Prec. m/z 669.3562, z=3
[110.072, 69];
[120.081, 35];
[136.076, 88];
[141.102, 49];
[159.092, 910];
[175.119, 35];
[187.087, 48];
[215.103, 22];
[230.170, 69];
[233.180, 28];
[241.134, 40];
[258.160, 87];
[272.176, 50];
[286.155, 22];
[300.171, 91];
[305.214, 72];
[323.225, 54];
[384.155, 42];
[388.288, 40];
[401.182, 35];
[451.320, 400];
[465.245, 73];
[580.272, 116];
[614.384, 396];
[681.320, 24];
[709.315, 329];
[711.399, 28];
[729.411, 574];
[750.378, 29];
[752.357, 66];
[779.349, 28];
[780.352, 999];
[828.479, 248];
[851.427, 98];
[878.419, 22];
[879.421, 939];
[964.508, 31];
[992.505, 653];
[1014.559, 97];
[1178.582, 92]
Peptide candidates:
  [TMTpro]-C[Carbamidomethyl]DEAVLWVDYK[TMTpro] - confident, 99%
Mods: a TMTpro tag on the N-terminus, carbamidomethylation on C1 and a TMTpro tag on K11; Calculated mass: 2005.0476 Da; Precursor mass error: -0.4 ppm; Backbone bonds with an ion: 10 of 10; From protein: Pyruvate kinase (PKM, A0A9F2Q4F9); Protein's organism: Python bivittatus
Peak annotations: imm Y = 136.076, imm W = 159.092, internal VD = 215.103, internal WV-CO = 258.160, internal LW-CO = 272.176, internal WV = 286.155, internal LW = 300.171, tag ion = 305.214, internal WVD = 401.182, y(1) = 451.320, b(1) = 465.245, b(2) = 580.272, y(2) = 614.384, a(3) = 681.320, b(3) = 709.315, y(3)-H2O = 711.399, y(3) = 729.411, a(4) = 752.357, b(4) = 780.352, y(4) = 828.479, a(5) = 851.427, b(5) = 879.421, a(6) = 964.508, b(6) = 992.505, y(5) = 1014.559, b(7) = 1178.582

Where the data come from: The specimen is from Python bivittatus. The sample: material: heart ventricle tissue; mixed: pooled feeding timepoints (TMT multiplex). Protease for the digest: trypsin. The instrument used was Q Exactive HF-X. These are deconvoluted peaks, so an ion of higher charge, the precursor included, can appear at its 1+ m/z.